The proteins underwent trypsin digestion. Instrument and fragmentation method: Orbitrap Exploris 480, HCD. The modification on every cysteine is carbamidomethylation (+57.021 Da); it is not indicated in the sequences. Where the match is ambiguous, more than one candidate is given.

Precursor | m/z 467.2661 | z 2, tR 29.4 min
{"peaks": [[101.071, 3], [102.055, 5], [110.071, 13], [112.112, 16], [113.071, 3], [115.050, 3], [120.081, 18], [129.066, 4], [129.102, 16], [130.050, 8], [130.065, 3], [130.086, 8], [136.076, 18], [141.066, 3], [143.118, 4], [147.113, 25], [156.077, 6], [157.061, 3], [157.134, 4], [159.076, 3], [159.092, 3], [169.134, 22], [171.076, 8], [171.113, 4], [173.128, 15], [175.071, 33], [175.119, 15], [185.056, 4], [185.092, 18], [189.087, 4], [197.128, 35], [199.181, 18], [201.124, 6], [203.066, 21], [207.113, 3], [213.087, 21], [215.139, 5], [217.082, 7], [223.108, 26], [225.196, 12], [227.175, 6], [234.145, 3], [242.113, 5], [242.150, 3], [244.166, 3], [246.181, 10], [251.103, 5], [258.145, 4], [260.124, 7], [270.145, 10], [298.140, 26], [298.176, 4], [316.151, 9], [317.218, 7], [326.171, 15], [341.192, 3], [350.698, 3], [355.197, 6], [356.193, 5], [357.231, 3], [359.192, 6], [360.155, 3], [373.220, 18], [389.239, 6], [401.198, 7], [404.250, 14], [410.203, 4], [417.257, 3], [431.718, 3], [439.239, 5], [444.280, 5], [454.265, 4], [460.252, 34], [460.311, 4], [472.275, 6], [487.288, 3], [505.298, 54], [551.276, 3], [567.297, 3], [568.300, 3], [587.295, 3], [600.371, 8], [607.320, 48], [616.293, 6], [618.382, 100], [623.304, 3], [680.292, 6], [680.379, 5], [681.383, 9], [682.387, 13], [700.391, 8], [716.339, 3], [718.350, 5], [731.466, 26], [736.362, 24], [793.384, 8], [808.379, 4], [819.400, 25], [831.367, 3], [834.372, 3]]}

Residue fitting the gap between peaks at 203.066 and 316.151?
A difference of 113.085 is observed; it matches leucine or isoleucine (L/I), residue mass 113.084.

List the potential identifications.
N[Deamidated]SILTSAVK
How sure: 98%

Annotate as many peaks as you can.
* 147.113 = y(1)
* 246.181 = y(2)
* 317.218 = y(3)
* 404.250 = y(4)
* 505.298 = y(5)
* 618.382 = y(6)
* 731.466 = y(7)
* 203.066 = b(2)
* 316.151 = b(3)
* 129.102 = y(1)-H2O
* 130.086 = y(1)-NH3
* 487.288 = y(5)-H2O
* 600.371 = y(6)-H2O
* 357.231 = y(7)-H2O²⁺
* 185.056 = b(2)-H2O
* 298.140 = b(3)-H2O
* 175.071 = a(2)
* 242.113 = TSA-H2O internal
* 258.145 = SAV internal
* 260.124 = TSA internal
* 359.192 = TSAV internal